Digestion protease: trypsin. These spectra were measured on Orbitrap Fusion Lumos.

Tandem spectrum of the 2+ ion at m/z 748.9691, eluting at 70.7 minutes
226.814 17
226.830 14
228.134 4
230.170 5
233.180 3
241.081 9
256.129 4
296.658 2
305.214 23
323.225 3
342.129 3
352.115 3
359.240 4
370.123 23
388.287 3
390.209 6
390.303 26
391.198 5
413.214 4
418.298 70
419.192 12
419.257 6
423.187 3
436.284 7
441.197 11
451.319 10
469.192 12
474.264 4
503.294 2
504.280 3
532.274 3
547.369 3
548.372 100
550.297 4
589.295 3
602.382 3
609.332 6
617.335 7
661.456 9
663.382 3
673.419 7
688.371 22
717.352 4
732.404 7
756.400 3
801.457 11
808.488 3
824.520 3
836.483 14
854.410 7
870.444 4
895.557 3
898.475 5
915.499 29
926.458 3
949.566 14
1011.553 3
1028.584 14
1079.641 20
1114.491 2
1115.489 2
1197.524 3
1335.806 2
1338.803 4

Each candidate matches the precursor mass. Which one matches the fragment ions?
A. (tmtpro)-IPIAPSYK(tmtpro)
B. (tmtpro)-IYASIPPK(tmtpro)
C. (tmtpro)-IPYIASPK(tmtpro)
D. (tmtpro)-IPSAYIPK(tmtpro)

The answer is (tmtpro)-IPSAYIPK(tmtpro), option D. A count of matched b and y ions gives 3 for A, 5 for B, 5 for C and 11 for D.

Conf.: very strong, 99%
Peak labels:
y_1	451.319
y_2	548.372
y_3	661.456
y_4	824.520
y_5	895.557
y_7	1079.641
b_1	418.298
b_3	602.382
b_4	673.419
b_5	836.483
b_6	949.566
a_1	390.303
a_5	808.488
internal PSA	256.129
internal PSAY	419.192
internal PSAYI	532.274
whole tag	305.214